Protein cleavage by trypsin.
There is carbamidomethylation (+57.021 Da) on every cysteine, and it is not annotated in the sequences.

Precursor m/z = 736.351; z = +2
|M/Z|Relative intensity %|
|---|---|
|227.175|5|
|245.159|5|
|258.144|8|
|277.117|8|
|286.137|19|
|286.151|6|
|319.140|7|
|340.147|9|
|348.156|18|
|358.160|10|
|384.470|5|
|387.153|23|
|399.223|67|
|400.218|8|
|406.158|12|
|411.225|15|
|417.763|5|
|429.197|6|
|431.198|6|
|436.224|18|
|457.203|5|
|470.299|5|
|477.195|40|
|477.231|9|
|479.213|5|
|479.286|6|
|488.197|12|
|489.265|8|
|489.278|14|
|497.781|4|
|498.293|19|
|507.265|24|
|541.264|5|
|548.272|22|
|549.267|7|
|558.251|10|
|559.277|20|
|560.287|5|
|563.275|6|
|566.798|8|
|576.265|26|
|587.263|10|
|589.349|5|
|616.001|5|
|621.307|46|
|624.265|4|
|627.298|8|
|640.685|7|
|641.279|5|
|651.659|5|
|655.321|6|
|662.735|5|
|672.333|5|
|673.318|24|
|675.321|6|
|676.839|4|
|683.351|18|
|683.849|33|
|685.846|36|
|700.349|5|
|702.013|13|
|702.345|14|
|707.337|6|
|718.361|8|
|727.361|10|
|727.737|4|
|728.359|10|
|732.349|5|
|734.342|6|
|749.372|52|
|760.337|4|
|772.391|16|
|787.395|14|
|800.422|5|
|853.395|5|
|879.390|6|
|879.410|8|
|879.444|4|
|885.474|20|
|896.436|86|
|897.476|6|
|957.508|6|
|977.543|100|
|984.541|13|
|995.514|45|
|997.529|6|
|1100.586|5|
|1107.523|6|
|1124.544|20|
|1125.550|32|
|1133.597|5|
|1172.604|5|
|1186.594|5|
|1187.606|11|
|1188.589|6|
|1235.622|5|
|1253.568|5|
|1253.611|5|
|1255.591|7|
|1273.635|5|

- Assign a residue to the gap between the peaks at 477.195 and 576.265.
  The distance between the peaks is 99.070, which fits the residue mass of valine (V), 99.068.

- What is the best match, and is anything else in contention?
  AFEEVFQNANFR
Match confidence: confident
Other candidates: n/a

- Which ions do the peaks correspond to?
  340.147 = internal-EEV-H2O, 348.156 = b3, 358.160 = internal-EEV, 406.158 = internal-FEE, 436.224 = y3, 477.195 = b4, 507.265 = y4, 548.272 = a5, 558.251 = b5-H2O, 576.265 = b5, 621.307 = y5, 627.298 = y10²⁺, 732.349 = y6-NH3, 749.372 = y6, 879.410 = y7-NH3, 896.436 = y7, 995.514 = y8, 1107.523 = y9-NH3, 1124.544 = y9, 1253.611 = y10

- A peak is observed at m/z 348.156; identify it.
  That peak, m/z 348.156, is b3: the first 3 residues (AFE), charge 1+.

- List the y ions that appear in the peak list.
  y3, y4, y5, y6, y7, y8, y9 and y10.

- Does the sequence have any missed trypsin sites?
  Missed cleavages: none.

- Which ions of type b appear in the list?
  b3, b4 and b5.